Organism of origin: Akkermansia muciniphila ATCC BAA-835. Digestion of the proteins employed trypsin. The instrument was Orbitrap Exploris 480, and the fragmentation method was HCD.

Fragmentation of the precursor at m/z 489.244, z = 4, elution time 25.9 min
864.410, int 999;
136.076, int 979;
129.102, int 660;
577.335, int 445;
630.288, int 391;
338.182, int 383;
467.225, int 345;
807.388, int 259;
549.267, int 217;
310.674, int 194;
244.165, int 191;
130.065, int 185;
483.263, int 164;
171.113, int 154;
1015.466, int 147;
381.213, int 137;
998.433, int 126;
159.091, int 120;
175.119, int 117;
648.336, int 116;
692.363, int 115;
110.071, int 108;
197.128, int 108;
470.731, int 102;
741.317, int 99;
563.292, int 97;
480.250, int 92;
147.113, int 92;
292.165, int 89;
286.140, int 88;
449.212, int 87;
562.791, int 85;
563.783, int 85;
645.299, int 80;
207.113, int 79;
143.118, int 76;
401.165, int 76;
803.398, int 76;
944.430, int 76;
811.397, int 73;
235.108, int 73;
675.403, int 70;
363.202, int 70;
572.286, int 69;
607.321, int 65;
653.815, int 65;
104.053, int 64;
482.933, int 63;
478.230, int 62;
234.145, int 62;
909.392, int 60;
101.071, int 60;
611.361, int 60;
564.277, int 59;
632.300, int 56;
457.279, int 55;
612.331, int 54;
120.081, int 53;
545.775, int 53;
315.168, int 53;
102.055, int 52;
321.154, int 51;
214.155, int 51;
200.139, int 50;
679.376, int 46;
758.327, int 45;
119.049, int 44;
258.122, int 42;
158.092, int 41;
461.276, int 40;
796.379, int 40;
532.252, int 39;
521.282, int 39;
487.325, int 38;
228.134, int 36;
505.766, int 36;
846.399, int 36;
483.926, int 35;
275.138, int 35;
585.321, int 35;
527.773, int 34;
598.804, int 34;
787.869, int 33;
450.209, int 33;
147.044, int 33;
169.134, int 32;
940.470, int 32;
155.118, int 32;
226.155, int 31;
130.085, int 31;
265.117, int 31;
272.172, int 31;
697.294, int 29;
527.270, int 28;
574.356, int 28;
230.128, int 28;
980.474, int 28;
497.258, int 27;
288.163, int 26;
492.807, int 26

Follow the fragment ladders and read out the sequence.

The precursor's neutral mass is 1952.947 Da, given m/z 489.244 and charge 4+.

y-ion series, C-terminus onward, starting at 19.018 (water plus a proton):
y1 175.119: +156.101 = R
y2 338.182: +163.063 = Y
y3 467.225: +129.043 = E
y4 630.288: +163.063 = Y
y6 944.430: +314.142 = possibly Q + W
y7 1015.466: +71.036 = A
Mass difference, last y ion to MH+: 938.49 = an unassigned stretch

b fragments, read from the N-terminus, starting with one proton (1.007):
b2 235.108: +234.101 = possibly A + Y, or F + S, or H + P
b3 363.202: +128.094 = K
b4 478.230: +115.028 = D
b5 549.267: +71.037 = A
b6 648.336: +99.069 = V
b7 811.397: +163.061 = Y

From b 811.397, y 1015.466 and the neutral mass: 128.10 = K

That gives {234.101}KDAVYKA{314.142}YEYR; these steps do not settle the rest.

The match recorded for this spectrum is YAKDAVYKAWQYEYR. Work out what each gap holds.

Gap 234.101 -> YA (234.100)
Gap 314.142 -> WQ (314.138)
Calculated mass 1952.942 Da; observed 1952.947 Da.

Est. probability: 0.99
Identified fragments: imm. Q 101.071; imm. E 102.055; imm. Y 136.076; y1-NH3 158.092; imm. W 159.091; y1 175.119; a2 207.113; b2 235.108; b5++ 275.138; internal-DAV 286.140; internal-AKD 315.168; y2-NH3 321.154; y2 338.182; b3 363.202; y3-H2O 449.212; y3 467.225; b4 478.230; b9-NH3++ 497.258; b9++ 505.766; b5 549.267; y8++ 572.286; b10++ 598.804; y4 630.288; y9-NH3++ 645.299; b6 648.336; y9++ 653.815; y5-NH3 741.317; y12-NH3++ 787.869; y12++ 796.379; b7 811.397; y6 944.430; y7-NH3 998.433; y7 1015.466